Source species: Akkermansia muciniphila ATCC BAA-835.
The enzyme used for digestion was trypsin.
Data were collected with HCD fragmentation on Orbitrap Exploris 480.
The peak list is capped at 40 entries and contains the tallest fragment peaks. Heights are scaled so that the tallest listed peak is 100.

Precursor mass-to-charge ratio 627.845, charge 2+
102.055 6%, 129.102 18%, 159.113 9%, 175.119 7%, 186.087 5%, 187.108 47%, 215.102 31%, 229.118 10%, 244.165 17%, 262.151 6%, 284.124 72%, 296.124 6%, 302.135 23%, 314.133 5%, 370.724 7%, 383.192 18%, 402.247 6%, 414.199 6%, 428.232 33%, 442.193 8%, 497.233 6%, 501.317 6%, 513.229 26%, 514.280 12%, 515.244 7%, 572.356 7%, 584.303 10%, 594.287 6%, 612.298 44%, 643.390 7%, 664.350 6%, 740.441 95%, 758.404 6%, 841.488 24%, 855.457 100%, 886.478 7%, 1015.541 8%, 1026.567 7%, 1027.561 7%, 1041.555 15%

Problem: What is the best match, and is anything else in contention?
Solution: LDGQTPAAVINR, 99%

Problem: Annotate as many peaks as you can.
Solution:
175.119: y1+
229.118: b2+
370.724: y7++
402.247: y3+
414.199: b4+
497.233: b5-H2O+
501.317: y4+
515.244: b5+
572.356: y5+
584.303: a6+
594.287: b6-H2O+
612.298: b6+
643.390: y6+
740.441: y7+
841.488: y8+
1026.567: y10+

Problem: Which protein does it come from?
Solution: ATPase associated with various cellular activities AAA_3 (Amuc_1170, B2URB0), residues 308 to 319.

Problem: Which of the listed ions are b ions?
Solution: b2, b4, b5 and b6.

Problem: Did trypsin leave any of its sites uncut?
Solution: Count: 0.